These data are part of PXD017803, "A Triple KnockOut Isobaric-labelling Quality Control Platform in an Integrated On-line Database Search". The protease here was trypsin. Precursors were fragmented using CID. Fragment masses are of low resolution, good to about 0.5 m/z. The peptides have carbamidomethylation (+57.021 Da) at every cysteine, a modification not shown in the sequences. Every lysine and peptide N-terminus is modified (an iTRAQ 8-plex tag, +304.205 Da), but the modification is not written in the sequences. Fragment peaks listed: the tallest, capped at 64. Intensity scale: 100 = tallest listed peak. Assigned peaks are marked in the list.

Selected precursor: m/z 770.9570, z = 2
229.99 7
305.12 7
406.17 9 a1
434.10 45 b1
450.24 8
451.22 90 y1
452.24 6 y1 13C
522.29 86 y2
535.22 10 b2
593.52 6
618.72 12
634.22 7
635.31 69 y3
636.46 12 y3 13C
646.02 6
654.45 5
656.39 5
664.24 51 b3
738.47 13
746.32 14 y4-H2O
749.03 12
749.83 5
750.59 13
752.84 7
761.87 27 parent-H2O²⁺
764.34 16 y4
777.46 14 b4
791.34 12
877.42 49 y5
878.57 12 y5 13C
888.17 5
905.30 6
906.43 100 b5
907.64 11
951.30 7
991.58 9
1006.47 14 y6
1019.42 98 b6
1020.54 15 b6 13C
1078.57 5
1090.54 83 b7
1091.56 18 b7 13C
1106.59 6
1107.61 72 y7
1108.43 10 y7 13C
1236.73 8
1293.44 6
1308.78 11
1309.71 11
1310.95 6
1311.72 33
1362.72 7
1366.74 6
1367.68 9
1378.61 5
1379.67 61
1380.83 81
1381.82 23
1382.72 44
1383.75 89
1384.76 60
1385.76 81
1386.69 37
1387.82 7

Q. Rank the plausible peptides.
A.
1. ETELELAK 0.99

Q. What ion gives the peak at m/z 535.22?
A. m/z 535.22 is labelled b2, which refers to the first 2 residues (ET), charge 1+.

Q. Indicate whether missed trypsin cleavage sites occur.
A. The peptide contains none.

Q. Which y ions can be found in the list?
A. y1, y2, y3, y4, y5, y6 and y7.

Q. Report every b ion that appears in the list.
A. b1, b2, b3, b4, b5, b6 and b7.